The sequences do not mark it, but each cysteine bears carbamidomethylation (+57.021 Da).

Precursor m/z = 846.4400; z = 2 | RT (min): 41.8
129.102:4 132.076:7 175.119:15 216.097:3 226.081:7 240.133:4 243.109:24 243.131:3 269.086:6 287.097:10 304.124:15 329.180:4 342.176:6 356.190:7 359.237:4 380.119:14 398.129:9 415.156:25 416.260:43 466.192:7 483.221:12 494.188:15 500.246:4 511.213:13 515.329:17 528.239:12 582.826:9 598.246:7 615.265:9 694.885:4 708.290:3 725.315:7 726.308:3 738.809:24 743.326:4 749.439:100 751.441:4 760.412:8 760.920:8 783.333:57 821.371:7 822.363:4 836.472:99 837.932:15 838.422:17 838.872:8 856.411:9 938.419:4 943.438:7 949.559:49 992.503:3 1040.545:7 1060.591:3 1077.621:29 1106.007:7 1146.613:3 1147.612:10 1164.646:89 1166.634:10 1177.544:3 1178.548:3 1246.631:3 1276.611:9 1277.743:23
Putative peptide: GDNQLSQLSPHVGALR (prob. 99%)
Modified residues: none
Protein: Volume-regulated anion channel subunit LRRC8E (LRRC8E, Q6NSJ5)
Protein's organism: Homo sapiens
Precursor neutral mass: 1690.865 Da
Peak labels: 175.12: y_1; 359.24: y_3; 416.26: y_4; 515.33: y_5; 749.44: y_7; 836.47: y_8; 949.56: y_9; 1077.62: y_10; 1164.65: y_11; 582.83: y_11++; 1277.74: y_12; 760.41: y_14++; 287.10: b_3; 415.16: b_4; 528.24: b_5; 615.27: b_6; 743.33: b_7; 856.41: b_8; 943.44: b_9; 1177.54: b_11; 1276.61: b_12; 1060.59: y_10-NH3; 1147.61: y_11-NH3; 694.89: y_13-NH3++; 269.09: b_3-H2O; 398.13: b_4-NH3; 511.21: b_5-NH3; 598.25: b_6-NH3; 725.32: b_7-H2O; 726.31: b_7-NH3; 500.25: a_5; 837.93: p-NH3++; 216.10: int SQ; 243.11: int NQ; 329.18: int QLS; 356.19: int NQL; 760.92: y_14++ isotope; 1178.55: b_11 isotope

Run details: The sample was sourced from Homo sapiens. For these spectra the fragmentation method was HCD.